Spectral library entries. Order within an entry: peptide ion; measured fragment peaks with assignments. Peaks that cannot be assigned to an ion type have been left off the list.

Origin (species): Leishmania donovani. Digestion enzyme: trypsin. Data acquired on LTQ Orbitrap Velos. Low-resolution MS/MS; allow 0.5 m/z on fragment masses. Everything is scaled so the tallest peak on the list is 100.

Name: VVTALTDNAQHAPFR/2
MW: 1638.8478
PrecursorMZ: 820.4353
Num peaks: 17
419.23 61 y3
466.32 17 b5-H2O
490.29 71 y4
567.38 23 b6-H2O
585.41 19 b6
627.33 90 y5
700.35 18 b7
826.43 35 y7
885.44 24 b9
940.57 76 y8
995.58 9 b10-H2O
1055.49 42 y9
1133.66 16 b11-NH3
1150.46 14 b11
1156.56 100 y10
1221.70 91 b12
1269.65 20 y11
Match confidence: 99%

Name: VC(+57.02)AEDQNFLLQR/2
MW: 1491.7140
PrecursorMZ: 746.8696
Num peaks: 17
260.09 42 b2
303.12 29 y2 or a3
399.21 34 y3-NH3
416.23 71 y3
547.11 15 a5
557.19 15 b5-H2O
575.34 16 b5
658.29 21 y5-H2O
676.47 50 y5
790.36 68 y6
901.52 15 y7-NH3
918.64 41 y7
947.42 16 b8-NH3
1033.56 43 y8
1077.50 14 b9
1162.60 48 y9
1233.61 100 y10
Match confidence: 99%

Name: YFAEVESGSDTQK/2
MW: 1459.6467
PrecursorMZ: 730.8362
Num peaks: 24
275.06 10 y2
283.12 64 a2
311.06 40 b2
359.21 7 y3-NH3
376.15 13 y3
382.14 21 b3
491.16 11 y4
493.17 15 b4-H2O
511.20 23 b4
578.24 12 y5
582.28 45 a5
610.23 49 b5
635.17 40 y6
739.32 8 b6
808.47 7 b7-H2O
833.33 32 y8-H2O
851.36 100 y8
852.50 23 y8 13C
883.51 20 b8
950.45 98 y9
953.43 7 b9-NH3
1133.44 7 y11-NH3
1150.56 98 y11
1314.57 9 b12
Match confidence: 99%